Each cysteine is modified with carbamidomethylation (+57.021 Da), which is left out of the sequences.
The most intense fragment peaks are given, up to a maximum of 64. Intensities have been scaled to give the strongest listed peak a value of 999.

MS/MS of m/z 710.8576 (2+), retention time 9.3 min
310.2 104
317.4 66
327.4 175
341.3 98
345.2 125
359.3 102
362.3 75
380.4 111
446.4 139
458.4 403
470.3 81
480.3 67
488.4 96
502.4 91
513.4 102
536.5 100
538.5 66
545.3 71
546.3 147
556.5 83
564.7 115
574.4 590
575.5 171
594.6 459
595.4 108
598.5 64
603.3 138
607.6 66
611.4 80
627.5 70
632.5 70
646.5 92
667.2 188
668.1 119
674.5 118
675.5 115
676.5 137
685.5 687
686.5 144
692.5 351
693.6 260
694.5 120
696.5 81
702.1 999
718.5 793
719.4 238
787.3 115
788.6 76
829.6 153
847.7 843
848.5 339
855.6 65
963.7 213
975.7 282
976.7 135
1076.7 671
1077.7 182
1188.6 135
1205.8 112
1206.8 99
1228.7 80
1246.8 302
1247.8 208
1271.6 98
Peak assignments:
* 317.4 = a(3)
* 345.2 = b(3)
* 446.4 = b(4)
* 458.4 = y(4)
* 488.4 = y(8)²⁺
* 556.5 = b(5)-H2O
* 574.4 = b(5)
* 575.5 = b(5)+i
* 594.6 = y(10)-H2O²⁺
* 603.3 = y(10)²⁺ or y(5)-H2O
* 685.5 = b(6)-H2O
* 702.1 = p-H2O²⁺
* 718.5 = y(6)
* 719.4 = y(6)+i
* 829.6 = y(7)-H2O
* 847.7 = y(7)
* 848.5 = y(7)+i
* 963.7 = b(8)
* 975.7 = y(8)
* 976.7 = y(8)+i
* 1076.7 = y(9)
* 1077.7 = y(9)+i
* 1205.8 = y(10)
* 1206.8 = y(10)+i
* 1228.7 = b(11)-H2O
* 1246.8 = b(11)
* 1247.8 = b(11)+i
ID: SKETKEPYPADR - almost certain, 99%
Calculated monoisotopic mass: 1419.6994 Da
Error: +0.9 ppm
Cleavages seen: 7 of 11
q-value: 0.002
Protein's organism: Bacillus subtilis
Neutral mass: 1419.701 Da
Residues the ladder does not order: S1-K2, P7-Y8, P9-D11

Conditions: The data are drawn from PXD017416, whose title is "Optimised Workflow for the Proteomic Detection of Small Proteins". The biological material was derived from Bacillus subtilis subsp. subtilis str. 168. Sample details: strain: 168 trp+; material: cells (intracellular proteins); extract: Arg-C digest; method: LTQ Orbitrap Elite, CID. Fragmentation technique: CID. The fragment scans are low resolution (about ±0.5 m/z).